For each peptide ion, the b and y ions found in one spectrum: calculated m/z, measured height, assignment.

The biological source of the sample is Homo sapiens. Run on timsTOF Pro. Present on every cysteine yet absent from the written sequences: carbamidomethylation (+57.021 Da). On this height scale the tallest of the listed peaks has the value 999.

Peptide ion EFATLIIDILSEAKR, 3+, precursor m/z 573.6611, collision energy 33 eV
374.251 336 y3+
408.751 513 y7++
449.203 374 b4+
466.264 428 y8++
503.294 343 y4+
522.806 355 y9++
562.287 143 b5+
590.326 270 y5+
703.410 999 y6+
721.932 39 y13++
816.494 366 y7+
931.521 224 y8+
1044.605 301 y9+
1157.689 162 y10+
1216.682 35 b11+

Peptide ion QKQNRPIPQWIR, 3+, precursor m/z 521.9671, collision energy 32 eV
455.269 597 y7++
474.282 288 y3+
499.262 268 b4+
590.341 731 y9++
602.341 567 y4+
654.370 999 y10++
655.363 442 b5+
699.394 373 y5+
718.418 785 y11++
812.478 323 y6+
865.500 283 b7+
909.531 159 y7+

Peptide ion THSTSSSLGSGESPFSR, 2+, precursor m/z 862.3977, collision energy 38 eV
239.114 999 b2+
326.146 612 b3+
506.272 764 y4+
593.304 744 y5+
601.258 764 b6+
923.422 846 y9+
945.427 550 b10+
1131.491 438 b12+
1398.650 591 y14+

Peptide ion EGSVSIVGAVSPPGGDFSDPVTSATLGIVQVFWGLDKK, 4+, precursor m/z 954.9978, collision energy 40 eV
503.319 307 y4+
573.288 999 b6+
746.420 615 y6+
800.415 643 b9+
899.483 960 b10+
986.515 893 b11+
1083.568 826 b12+
1459.750 663 y28++

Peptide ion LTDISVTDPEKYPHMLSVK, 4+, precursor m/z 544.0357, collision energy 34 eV
333.213 611 y3+
446.297 689 y4+
577.338 669 y5+
664.855 999 y11++
811.449 960 y7+
1102.608 562 y9+
1328.703 87 y11+
1544.778 446 y13+

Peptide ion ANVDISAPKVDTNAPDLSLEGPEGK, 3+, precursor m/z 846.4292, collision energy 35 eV
285.156 730 b3+
400.183 737 b4+
487.251 506 y5+
513.267 628 b5+
571.290 461 y11++
606.809 563 y12++
616.294 371 y6+
663.338 577 b13++
663.830 999 y13++
698.857 615 b14++
729.378 327 y7+
804.897 371 b16++
816.410 295 y8+
933.976 602 y18++
961.497 58 b19++
969.494 500 y19++
1013.010 698 y20++
1044.521 525 y10+
1069.552 743 y21++
1103.055 58 b22++
1110.579 58 b11+
1127.066 340 y22++
1141.573 340 y11+
1211.627 314 b12+
1212.611 461 y12+
1325.670 384 b13+
1326.654 166 y13+
1396.707 141 b14+
1427.701 58 y14+
1608.786 58 b16+
1641.797 58 y16+

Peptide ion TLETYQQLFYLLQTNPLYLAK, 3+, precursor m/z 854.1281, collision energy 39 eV
331.234 405 y3+
344.182 59 b3+
352.721 435 y6++
445.229 529 b4+
494.297 464 y4+
524.295 264 y9++
580.837 611 y10++
607.381 805 y5+
608.293 394 b5+
704.434 999 y6+
718.911 729 y12++
736.351 112 b6+
818.477 676 y7+
864.410 370 b7+
913.017 353 y15++
919.525 846 y8+
977.494 282 b8+
1047.583 617 y9+
1124.562 317 b9+
1160.667 476 y10+
1273.751 300 y11+
1287.626 429 b10+
1400.710 217 b11+
1436.815 317 y12+
1513.794 53 b12+
1583.883 217 y13+

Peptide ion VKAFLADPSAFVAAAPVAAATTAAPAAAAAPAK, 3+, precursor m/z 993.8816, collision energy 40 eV
335.698 76 y8++
386.240 520 y4+
528.314 974 y6+
559.360 655 b5+
623.845 881 b12++
659.364 848 b13++
730.401 537 b15++
760.925 999 y18++
767.441 512 y9+
828.461 680 b17++
838.478 462 y10+
909.515 562 y11+
935.017 747 b20++
985.541 621 b21++
1010.563 730 y12+
1036.065 646 b22++
1071.583 311 b23++
1107.102 504 b24++
1111.611 243 y13+
1182.648 302 y14+
1253.685 596 y15+
1324.722 319 y16+
1459.794 176 b15+